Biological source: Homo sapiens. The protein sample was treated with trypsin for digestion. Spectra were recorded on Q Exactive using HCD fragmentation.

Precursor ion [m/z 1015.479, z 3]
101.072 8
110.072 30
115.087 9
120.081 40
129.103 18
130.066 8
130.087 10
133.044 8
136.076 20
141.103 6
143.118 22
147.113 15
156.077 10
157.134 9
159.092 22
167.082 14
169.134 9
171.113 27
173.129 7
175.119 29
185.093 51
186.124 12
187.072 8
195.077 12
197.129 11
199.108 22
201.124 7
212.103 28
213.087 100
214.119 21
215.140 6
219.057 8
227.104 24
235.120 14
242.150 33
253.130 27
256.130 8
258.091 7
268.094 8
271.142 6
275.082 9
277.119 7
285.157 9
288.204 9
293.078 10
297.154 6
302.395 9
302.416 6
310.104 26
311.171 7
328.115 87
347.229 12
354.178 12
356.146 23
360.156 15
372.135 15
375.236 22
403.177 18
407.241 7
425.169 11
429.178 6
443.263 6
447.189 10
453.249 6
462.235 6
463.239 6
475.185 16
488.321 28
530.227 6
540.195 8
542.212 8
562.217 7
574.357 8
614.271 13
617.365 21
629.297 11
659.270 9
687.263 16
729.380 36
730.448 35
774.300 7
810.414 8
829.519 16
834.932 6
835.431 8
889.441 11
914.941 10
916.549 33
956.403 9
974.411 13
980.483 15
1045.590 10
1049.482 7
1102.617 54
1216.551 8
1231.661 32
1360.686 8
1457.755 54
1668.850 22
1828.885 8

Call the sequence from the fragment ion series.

Precursor neutral mass is 3043.415 Da (m/z 1015.479, charge state 3+).

We read the y series from the C-terminus, starting from water plus a proton (19.018):
y1 175.119: +156.101 = R
y2 288.204: +113.085 = L/I
y3 375.236: +87.032 = S
y4 488.321: +113.085 = L/I
y5 617.365: +129.044 = E
y6 730.448: +113.083 = L/I
y7 829.519: +99.071 = V
y8 916.549: +87.030 = S
y9 1045.590: +129.041 = E
y10 1102.617: +57.027 = G
y11 1231.661: +129.044 = E
y13 1457.755: +226.094 = a gap, perhaps E + P
y15 1668.850: +211.095 = a gap, perhaps N + P
y16 1828.885: +160.035 = C(+57.02)
From the end of the y ladder to the whole peptide (MH+): 1215.54 = an open gap

The b ladder begins at 1.007 (a proton) and is read from the N-terminus:
b2 213.087: +212.080 = a gap, perhaps D + P
b3 328.115: +115.028 = D
b4 425.169: +97.054 = P
b5 540.195: +115.026 = D
b6 687.263: +147.068 = F
b7 774.300: +87.037 = S
b9 974.411: +200.111 = a gap, perhaps L/I + S, or T + V
b(n) 1216.551: +242.140 = a gap, perhaps E + L/I, or K + N

What the steps support is [gap 212.080]DPDFS[gap 200.111][gap 242.140]C(+57.02)[gap 211.095][gap 226.094]EGESVLELSLR; they leave the rest open. Mass does not tell L from I, so L stands for either.

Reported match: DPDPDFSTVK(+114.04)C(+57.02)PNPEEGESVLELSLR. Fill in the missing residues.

DP weighs 212.080, for the gap of 212.080.
TV weighs 200.116, for the gap of 200.111.
K(+114.04) weighs 242.138, for the gap of 242.140.
PN weighs 211.096, for the gap of 211.095.
PE weighs 226.095, for the gap of 226.094.
The whole peptide comes to 3043.408 Da, against 3043.415 measured.

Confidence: near certain
Peak annotations:
mz,ion
175.119,y1 +R
288.204,y2 +L
375.236,y3 +S
488.321,y4 +L
617.365,y5 +E
730.448,y6 +L
829.519,y7 +V
916.549,y8 +S
1045.590,y9 +E
1102.617,y10 +G
1231.661,y11 +E
1457.755,y13 +PE
729.380,y13++
1668.850,y15 +PN
834.932,y15++
1828.885,y16 +C(+57.02)
914.941,y16++
213.087,b2 +DP
328.115,b3 +D
425.169,b4 +P
540.195,b5 +D
687.263,b6 +F
774.300,b7 +S
974.411,b9 +TV
1216.551,b10 +K(+114.04)
195.077,b2-H2O
310.104,b3-H2O
956.403,b9-H2O
185.093,a2
659.270,a6
173.129,internal TV-CO
187.072,internal EG
199.108,internal PE-CO
201.124,internal TV
212.103,internal PN
227.104,internal PE
258.091,internal C(+57.02)P
356.146,internal PEE
360.156,internal PDF
372.135,internal C(+57.02)PN
403.177,internal K(+114.04)C(+57.02)
443.263,internal TVK(+114.04)
447.189,internal PDFS
475.185,internal DPDF
542.212,internal PEEGE
614.271,internal K(+114.04)C(+57.02)PN
120.081,F immonium
133.044,C(cam) immonium
835.431,y15++ 13C